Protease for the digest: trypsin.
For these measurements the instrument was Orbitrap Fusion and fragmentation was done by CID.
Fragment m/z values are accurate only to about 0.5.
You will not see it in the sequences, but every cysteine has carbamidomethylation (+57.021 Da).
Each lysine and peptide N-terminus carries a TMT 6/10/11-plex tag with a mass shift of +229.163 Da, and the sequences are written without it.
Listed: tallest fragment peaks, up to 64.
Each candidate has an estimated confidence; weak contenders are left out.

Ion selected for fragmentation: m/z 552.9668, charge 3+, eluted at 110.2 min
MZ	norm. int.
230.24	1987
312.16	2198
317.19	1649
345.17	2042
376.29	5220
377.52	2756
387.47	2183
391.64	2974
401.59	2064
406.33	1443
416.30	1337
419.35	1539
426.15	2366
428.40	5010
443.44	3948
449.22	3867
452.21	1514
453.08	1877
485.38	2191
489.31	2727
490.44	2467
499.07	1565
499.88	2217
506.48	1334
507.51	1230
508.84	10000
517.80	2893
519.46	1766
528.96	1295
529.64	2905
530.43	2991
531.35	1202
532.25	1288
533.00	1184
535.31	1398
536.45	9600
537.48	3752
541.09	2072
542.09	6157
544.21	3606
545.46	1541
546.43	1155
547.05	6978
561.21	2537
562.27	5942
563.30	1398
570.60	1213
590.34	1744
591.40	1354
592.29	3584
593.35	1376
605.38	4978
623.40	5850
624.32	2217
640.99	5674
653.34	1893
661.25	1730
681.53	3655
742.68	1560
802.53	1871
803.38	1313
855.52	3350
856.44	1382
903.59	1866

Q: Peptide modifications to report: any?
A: None.

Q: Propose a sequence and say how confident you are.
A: SFQPITMSCK (confident)

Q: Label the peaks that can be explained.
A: 376.29 is y1+, 536.45 is y2+, 623.40 is y3+, 855.52 is y5+, 428.40 is y5++, 317.19 is b1+, 592.29 is b3+, 802.53 is b5+, 903.59 is b6+, 452.21 is b6++, 517.80 is b7++, 443.44 is b6-H2O++, 508.84 is b7-H2O++, 547.05 is prec-H2O+++, 537.48 is y2+ iso1, 593.35 is b3+ iso1, 624.32 is y3+ iso1, 856.44 is y5+ iso1

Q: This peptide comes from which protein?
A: YEATS domain-containing protein 2 (YEATS2, Q9ULM3), residues 451 to 460.

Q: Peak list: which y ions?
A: y1, y2, y3 and y5.

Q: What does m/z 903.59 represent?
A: The ion b6+ accounts for m/z 903.59: the first 6 residues (SFQPIT), charge 1+.

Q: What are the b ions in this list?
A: b1, b3, b5, b6 and b7.